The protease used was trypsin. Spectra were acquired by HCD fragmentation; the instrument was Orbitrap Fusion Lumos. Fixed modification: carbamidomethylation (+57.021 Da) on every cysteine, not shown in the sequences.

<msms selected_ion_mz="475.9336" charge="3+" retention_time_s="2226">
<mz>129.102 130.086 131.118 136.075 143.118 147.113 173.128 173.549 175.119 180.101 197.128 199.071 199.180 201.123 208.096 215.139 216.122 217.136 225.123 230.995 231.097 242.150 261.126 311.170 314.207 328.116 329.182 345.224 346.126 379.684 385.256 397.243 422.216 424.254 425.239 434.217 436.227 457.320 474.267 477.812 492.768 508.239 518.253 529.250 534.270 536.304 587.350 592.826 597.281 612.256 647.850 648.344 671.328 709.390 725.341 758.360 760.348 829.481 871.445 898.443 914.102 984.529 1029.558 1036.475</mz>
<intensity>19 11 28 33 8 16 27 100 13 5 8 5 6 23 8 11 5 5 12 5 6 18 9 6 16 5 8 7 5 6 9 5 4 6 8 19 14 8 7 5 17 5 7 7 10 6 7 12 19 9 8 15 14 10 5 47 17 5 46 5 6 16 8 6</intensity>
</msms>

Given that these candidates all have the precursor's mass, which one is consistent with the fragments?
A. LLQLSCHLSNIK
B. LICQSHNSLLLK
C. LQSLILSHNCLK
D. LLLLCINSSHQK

Answer: C (LQSLILSHNCLK).

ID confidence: confident
Explained peaks:
147.113  y1
534.270  y4
671.328  y5
758.360  y6
379.684  y6 2+
871.445  y7
436.227  y7 2+
984.529  y8
492.768  y8 2+
592.826  y10 2+
242.150  b2
329.182  b3
129.102  y1-H2O
130.086  y1-NH3
647.850  y11-H2O 2+
648.344  y11-NH3 2+
225.123  b2-NH3
311.170  b3-H2O
424.254  b4-H2O
425.239  b4-NH3
314.207  int. SLI